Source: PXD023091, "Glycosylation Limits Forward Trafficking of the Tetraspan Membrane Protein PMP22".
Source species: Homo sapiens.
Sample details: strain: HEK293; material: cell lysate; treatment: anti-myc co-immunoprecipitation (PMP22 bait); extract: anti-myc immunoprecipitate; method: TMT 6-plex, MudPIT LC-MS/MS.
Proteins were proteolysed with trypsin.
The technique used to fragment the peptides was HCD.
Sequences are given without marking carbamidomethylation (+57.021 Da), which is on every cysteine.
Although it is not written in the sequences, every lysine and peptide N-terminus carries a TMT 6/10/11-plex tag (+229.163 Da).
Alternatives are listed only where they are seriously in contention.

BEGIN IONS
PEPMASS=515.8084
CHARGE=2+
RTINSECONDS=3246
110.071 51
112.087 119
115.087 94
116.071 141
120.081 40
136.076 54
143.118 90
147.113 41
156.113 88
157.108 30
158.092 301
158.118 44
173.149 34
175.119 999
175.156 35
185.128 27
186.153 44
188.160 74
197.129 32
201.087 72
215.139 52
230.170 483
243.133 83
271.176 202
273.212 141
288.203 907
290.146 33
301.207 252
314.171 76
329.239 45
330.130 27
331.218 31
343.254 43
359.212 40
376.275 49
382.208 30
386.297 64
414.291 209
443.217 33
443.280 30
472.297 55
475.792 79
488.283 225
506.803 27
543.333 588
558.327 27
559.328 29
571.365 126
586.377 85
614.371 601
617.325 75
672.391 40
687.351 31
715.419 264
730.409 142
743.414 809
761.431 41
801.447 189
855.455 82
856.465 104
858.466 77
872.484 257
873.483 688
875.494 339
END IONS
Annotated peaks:
* 175.119 = y1 +R
* 288.203 = y2 +L
* 488.283 = y4 +AE
* 617.325 = y5 +E
* 730.409 = y6 +L
* 301.207 = b1 +A
* 414.291 = b2 +L
* 543.333 = b3 +E
* 614.371 = b4 +A
* 743.414 = b5 +E
* 157.108 = y1-H2O
* 158.092 = y1-NH3
* 271.176 = y2-NH3
* 273.212 = a1
* 386.297 = a2
* 586.377 = a4
* 715.419 = a5
* 506.803 = p-H2O^2
* 201.087 = internal EA
* 215.139 = internal LE-CO
* 243.133 = internal LE
* 314.171 = internal LEA
* 330.130 = internal EAE
* 443.217 = internal LEAE
* 112.087 = imm. R-NH3
* 230.170 = tag ion
Likeliest peptide: ALEAELR (0.60); alternatively ALEAEIR (0.35)
The sequence fits with Ile and with Leu.